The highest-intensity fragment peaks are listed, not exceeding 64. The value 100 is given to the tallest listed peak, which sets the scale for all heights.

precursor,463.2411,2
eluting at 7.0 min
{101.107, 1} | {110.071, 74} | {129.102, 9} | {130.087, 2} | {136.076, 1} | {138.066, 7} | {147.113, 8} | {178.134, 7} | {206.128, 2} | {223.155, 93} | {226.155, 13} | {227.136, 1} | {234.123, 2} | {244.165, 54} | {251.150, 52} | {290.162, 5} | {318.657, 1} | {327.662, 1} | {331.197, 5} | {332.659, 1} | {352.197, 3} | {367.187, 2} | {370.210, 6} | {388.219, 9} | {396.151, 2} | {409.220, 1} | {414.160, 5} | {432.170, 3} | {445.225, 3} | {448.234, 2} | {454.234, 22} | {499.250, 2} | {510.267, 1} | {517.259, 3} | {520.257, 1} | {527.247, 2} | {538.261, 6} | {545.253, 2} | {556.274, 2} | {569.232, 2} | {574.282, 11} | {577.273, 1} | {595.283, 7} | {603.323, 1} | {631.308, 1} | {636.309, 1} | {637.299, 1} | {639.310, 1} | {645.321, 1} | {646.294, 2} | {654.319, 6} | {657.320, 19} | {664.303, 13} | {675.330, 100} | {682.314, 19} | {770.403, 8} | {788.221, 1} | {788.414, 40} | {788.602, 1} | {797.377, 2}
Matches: {"HITGEGSPK": "50%", "HLTGEGSPK": "50%"}
Mass alone cannot separate the I and L versions.
Observed mass: 924.468 Da
Fragment assignments under the best match: {"675.330": "y7", "223.155": "a2", "110.071": "imm(H)", "244.165": "y2", "251.150": "b2", "788.414": "y8", "454.234": "prec-H2O^2", "682.314": "b7", "657.320": "y7-H2O", "664.303": "b7-H2O", "226.155": "y2-H2O", "574.282": "y6", "388.219": "y4", "129.102": "y1-H2O", "770.403": "y8-H2O", "147.113": "y1", "595.283": "b6", "654.319": "a7", "538.261": "b5", "370.210": "y4-H2O", "331.197": "y3", "352.197": "b3", "517.259": "y5", "130.087": "y1-NH3", "499.250": "y5-H2O", "556.274": "y6-H2O", "577.273": "b6-H2O", "332.659": "b7-H2O^2", "409.220": "b4", "101.107": "imm(K)", "510.267": "a5", "227.136": "y2-NH3"}

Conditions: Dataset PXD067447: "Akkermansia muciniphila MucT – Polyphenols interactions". organism=Akkermansia muciniphila ATCC BAA-835. Sample details: strain: MucT (ATCC BAA-835); material: cells; medium: basal medium; treatment: vehicle control; time: 21 h. Enzyme: trypsin. The mass spectrometer used was Orbitrap Exploris 480, with HCD as the fragmentation method.